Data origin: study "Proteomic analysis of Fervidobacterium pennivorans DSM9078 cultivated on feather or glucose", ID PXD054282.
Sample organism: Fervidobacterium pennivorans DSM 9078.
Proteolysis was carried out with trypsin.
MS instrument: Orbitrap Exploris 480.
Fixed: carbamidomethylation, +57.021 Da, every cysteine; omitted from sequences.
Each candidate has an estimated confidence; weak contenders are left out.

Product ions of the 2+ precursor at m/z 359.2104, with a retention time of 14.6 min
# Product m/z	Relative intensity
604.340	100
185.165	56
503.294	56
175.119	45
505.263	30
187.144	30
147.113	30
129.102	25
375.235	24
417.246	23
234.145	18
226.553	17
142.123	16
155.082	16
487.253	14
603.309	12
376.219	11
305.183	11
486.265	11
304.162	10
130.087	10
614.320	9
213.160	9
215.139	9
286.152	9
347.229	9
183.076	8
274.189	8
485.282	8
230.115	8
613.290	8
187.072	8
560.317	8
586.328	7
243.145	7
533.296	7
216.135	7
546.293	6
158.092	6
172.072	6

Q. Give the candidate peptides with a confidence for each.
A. LVEAASK
ID confidence: 99%
Runners-up: n/a

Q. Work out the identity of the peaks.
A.
a2+ 185.165
y5+ 505.263
y1+ 147.113
y1-H2O+ 129.102
y2+ 234.145
y5-H2O+ 487.253
y4+ 376.219
y3+ 305.183
y1-NH3+ 130.087
b2+ 213.160
int. AAS 230.115
y2-H2O+ 216.135

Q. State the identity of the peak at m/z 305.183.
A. That's y3+ at m/z 305.183, in other words the last 3 residues (ASK), charge 1+.

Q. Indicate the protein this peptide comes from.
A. Sodium ion-translocating decarboxylase, beta subunit (Ferpe_1633, H9UDU9), residues 257 to 263.

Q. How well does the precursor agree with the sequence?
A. Compared with the calculated m/z (359.2107), the error amounts to -0.8 ppm.